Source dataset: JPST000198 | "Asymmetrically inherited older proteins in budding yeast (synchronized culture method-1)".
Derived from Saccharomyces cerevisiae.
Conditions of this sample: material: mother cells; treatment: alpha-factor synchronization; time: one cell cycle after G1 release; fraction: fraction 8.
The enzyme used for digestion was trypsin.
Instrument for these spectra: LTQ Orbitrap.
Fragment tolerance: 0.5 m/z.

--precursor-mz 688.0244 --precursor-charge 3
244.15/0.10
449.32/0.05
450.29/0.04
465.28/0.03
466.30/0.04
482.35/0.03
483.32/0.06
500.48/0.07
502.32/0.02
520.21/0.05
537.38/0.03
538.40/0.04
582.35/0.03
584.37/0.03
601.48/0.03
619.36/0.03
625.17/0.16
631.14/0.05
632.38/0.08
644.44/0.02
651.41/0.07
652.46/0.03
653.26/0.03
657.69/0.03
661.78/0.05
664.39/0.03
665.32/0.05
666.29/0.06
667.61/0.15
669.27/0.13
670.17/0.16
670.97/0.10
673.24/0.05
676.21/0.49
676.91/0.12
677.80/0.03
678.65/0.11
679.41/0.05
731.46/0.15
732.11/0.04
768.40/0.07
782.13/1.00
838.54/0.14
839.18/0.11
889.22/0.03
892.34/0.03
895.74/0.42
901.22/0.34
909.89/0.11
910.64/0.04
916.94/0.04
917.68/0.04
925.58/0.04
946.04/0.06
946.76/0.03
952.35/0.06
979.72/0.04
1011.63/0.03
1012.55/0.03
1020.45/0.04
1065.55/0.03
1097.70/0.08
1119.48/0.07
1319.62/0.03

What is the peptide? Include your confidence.
NGTNITVVPDIISHNQDPK
Match probability: 99%

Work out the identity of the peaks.
244.15 y(2)
483.32 b(5)-NH3
619.36 b(12)++
625.17 y(17)-H2O+++
632.38 y(11)++
731.46 y(13)++ or b(14)++
782.13 y(14)++
838.54 y(15)++
895.74 y(16)++
901.22 b(17)-H2O++
909.89 b(17)++
946.04 y(17)++
1011.63 b(10)

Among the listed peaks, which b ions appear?
b10, b12 and b17.